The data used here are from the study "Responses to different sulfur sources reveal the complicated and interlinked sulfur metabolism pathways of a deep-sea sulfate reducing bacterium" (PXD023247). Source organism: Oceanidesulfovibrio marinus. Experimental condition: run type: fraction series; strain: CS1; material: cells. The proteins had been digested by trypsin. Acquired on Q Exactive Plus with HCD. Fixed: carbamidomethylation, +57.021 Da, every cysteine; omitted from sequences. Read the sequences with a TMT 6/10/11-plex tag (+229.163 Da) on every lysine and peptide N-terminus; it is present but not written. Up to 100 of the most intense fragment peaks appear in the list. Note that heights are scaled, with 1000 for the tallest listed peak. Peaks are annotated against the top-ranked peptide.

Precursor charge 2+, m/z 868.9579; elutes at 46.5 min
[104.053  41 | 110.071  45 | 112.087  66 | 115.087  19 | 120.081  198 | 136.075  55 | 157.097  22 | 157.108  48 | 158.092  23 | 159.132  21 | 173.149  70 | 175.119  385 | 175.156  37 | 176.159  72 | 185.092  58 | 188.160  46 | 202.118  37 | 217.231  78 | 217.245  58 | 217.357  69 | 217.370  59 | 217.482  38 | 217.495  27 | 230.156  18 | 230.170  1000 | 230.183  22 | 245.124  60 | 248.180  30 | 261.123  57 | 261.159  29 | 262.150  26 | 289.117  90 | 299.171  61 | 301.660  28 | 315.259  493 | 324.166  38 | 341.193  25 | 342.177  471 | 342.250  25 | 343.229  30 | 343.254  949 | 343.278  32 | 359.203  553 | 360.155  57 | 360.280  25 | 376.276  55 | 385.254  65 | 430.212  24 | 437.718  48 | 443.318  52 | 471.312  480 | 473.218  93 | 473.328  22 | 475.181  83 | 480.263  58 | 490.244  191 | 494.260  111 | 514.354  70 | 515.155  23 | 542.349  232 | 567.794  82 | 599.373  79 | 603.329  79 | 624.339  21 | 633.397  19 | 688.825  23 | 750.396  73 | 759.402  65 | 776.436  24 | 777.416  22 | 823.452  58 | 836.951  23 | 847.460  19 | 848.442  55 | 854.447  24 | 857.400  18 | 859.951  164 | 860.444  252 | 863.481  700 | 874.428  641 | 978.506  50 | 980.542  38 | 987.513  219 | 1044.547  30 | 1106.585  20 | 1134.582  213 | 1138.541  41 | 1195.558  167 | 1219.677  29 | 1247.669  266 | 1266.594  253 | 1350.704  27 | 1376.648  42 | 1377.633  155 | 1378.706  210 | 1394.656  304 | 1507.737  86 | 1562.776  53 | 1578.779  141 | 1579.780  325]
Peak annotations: 175.119 = y1 | 262.150 = y2 | 359.203 = y3 | 490.244 = y4 | 603.329 = y5 | 750.396 = y6 | 863.481 = y7 | 978.506 = y8 | 1138.541 = y9 | 1195.558 = y10 | 1266.594 = y11 | 1394.656 = y12 | 343.254 = b1 | 471.312 = b2 | 542.349 = b3 | 599.373 = b4 | 759.402 = b5 | 874.428 = b6 | 987.513 = b7 | 1134.582 = b8 | 1247.669 = b9 | 1378.706 = b10 | 1562.776 = b12 | 157.108 = y1-H2O | 158.092 = y1-NH3 | 245.124 = y2-NH3 | 341.193 = y3-H2O | 342.177 = y3-NH3 | 473.218 = y4-NH3 | 1376.648 = y12-H2O | 1377.633 = y12-NH3 | 688.825 = y12-H2O++ | 857.400 = b6-NH3 | 315.259 = a1 | 443.318 = a2 | 514.354 = a3 | 1106.585 = a8 | 1219.677 = a9 | 1350.704 = a10 | 859.951 = parent-H2O++ | 860.444 = parent-NH3++ | 157.097 = int(PS-CO) | 185.092 = int(PS) | 261.159 = int(IF) | 104.053 = immonium M | 112.087 = immonium R-NH3 | 120.081 = immonium F | 230.170 = tag ion
Possible identities:
- IQAGCDIFLMPSR - 0.99
Modifications: only the fixed ones
Molecular formula: C73[13C]4H126N19[15N]O21S2
Error: +3.5 ppm
Cleavages seen: 12 of 12
Source protein: Glycogen synthase (glgA, A0ABX6NBJ3)
Residues: 374-386
Observed mass: 1735.901 Da